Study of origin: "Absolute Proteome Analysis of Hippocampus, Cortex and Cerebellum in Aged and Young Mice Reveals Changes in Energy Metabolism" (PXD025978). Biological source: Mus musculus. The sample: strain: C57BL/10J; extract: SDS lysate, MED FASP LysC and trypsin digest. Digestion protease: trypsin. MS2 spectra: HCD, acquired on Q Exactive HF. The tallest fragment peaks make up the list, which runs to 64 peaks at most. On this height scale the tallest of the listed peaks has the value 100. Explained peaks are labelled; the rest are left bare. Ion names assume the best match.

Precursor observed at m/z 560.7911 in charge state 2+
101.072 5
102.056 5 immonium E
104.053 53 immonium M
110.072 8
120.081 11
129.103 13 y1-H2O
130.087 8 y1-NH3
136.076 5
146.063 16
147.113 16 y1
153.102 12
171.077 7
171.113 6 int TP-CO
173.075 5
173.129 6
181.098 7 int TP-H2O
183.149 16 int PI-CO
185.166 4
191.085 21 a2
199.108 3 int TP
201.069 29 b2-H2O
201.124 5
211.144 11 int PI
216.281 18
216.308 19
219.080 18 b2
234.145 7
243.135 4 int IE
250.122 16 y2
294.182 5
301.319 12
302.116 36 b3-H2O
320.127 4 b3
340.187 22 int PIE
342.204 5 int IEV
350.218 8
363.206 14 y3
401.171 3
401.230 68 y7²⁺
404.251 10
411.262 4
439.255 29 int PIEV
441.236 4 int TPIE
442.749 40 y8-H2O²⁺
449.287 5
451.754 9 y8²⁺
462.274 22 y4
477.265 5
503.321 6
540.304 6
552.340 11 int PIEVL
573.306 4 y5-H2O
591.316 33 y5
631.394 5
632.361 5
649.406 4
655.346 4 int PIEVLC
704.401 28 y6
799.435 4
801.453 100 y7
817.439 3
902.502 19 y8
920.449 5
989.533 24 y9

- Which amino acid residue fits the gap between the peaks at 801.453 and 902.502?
  For a gap of 101.049, the match is threonine (T), with residue mass 101.048.

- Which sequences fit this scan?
  MSTPIEVLCK (very strong)
Further peaks fit a co-eluting peptide: LVHVLSLCGQEVGLSK/3 at m/z 561.32, with y2 234.145, b3 350.218, y4 404.251, b4 449.287, y5 503.321, y6 632.361, b6 649.406, y8 817.439, y9 920.449